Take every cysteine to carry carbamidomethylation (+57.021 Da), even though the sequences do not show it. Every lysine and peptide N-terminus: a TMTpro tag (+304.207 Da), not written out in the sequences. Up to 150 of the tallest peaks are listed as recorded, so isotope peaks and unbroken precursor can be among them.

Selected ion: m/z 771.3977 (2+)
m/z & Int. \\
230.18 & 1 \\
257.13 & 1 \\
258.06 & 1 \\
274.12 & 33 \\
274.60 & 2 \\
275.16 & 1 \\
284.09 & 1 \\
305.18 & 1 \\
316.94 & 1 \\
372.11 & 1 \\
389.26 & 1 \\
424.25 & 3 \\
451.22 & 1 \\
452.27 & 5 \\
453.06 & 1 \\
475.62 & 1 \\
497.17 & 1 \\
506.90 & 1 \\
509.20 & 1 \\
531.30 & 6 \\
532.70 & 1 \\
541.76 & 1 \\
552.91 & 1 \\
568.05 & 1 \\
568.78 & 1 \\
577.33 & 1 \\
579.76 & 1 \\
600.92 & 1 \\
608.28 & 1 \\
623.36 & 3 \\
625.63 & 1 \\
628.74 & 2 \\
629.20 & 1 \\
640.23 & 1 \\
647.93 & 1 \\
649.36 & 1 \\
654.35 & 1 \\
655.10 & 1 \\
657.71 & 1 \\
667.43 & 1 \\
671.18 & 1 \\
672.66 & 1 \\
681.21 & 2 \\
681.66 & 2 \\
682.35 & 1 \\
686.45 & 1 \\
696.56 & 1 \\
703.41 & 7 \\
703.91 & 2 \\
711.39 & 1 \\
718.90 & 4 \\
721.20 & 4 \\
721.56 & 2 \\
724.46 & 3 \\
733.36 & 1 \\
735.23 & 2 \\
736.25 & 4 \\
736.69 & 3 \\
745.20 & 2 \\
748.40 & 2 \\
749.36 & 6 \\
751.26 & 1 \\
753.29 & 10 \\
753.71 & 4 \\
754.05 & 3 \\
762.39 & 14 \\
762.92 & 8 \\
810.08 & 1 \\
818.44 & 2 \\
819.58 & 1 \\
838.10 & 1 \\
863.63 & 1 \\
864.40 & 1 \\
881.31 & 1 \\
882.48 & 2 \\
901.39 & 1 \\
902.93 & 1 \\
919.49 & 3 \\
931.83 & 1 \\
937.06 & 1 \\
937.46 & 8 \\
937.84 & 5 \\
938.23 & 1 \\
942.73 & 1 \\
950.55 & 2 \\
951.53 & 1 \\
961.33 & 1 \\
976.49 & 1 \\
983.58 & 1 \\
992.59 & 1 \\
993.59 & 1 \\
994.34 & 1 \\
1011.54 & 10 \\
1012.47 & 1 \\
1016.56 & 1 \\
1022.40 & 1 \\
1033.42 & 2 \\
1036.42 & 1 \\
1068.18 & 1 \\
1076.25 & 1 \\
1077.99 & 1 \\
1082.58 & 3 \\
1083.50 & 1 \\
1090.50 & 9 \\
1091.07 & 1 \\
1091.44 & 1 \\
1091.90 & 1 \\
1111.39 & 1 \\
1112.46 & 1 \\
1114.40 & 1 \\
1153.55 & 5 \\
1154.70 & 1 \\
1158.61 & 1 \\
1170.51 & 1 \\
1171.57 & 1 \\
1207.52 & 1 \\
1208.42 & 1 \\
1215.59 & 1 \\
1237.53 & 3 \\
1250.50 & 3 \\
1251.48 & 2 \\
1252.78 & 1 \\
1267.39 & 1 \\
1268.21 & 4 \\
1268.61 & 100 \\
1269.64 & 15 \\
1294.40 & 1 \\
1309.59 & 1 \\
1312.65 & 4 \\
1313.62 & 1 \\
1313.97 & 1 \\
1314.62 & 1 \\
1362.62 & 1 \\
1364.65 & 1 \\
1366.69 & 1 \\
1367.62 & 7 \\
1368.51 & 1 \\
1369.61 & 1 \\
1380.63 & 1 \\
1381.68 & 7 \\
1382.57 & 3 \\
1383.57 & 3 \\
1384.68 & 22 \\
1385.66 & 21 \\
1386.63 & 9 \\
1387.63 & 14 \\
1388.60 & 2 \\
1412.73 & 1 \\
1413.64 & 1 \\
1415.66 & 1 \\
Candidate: FGNTGTEAADVR, probability 99%
Molecular formula: C59[13C]7H105N17[15N]2O23; Precursor mass error: +0.1 ppm; Species: Streptomyces formicae
Explained peaks: y2+ = 274.12, y5+ = 531.30, y8+ = 818.44, y9+ = 919.49, y11+ = 1090.50, b1+ = 452.27, b3+ = 623.36, b4+ = 724.46, b6+ = 882.48, b7+ = 1011.54, b8+ = 1082.58, b9+ = 1153.55, b10+ = 1268.61, b11+ = 1367.62, b10-H2O+ = 1250.50, a1+ = 424.25, a5+ = 753.29, parent-H2O++ = 762.39, y8+ isotope = 819.58, b7+ isotope = 1012.47, b8+ isotope = 1083.50, b9+ isotope = 1154.70, b10+ isotope = 1269.64, b11+ isotope = 1368.51

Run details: The biological material was derived from Streptomyces formicae. Sample conditions: material: whole-cell biomass; medium: SFM agar; time: 5 days growth. Proteins were cut into peptides with trypsin. The fragmentation method was CID, and the measurements were made on Orbitrap Eclipse. Low-resolution MS/MS; allow 0.5 m/z on fragment masses.